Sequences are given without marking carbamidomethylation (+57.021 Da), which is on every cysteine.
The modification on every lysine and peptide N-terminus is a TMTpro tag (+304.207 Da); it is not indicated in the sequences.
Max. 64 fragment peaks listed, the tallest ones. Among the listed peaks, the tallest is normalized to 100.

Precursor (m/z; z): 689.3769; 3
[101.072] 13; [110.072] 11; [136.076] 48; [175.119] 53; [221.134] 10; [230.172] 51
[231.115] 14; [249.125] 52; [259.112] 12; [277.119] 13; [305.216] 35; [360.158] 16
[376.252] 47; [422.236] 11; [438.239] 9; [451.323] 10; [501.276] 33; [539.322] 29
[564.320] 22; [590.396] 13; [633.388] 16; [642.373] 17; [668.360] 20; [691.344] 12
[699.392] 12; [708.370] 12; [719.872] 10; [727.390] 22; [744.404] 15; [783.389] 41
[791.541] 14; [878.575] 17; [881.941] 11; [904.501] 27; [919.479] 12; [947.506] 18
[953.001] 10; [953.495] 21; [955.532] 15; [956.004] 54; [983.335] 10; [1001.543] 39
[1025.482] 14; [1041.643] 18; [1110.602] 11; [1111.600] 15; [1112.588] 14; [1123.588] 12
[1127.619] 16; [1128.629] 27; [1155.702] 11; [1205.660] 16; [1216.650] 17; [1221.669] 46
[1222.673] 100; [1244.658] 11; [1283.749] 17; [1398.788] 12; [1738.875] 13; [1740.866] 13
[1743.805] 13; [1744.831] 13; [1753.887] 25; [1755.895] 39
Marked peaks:
175.119,y1 +R
791.541,y4 +ALK
878.575,y5 +S
1041.643,y6 +Y
1155.702,y7 +N
1283.749,y8 +Q
642.373,y8^2+
1398.788,y9 +D
376.252,b1 +A
539.322,b2 +Y
668.360,b3 +E
783.389,b4 +D
1025.482,b6 +QN
590.396,y2-NH3
101.072,immonium Q
136.076,immonium Y
305.216,intact tag
Likeliest peptide: AYEDQNYSALKR - 0.99
Monoisotopic mass: 2065.1089 Da | Intensity explained: 30% | Backbone bonds with an ion: 9 of 11 | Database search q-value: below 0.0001 | Taxon: Mus musculus | Neutral mass: 2065.109 Da | Residues the ladder does not order: A9-K11

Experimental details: The sample is from Mus musculus. Protein digestion was performed with trypsin. Instrument = Orbitrap Fusion Lumos.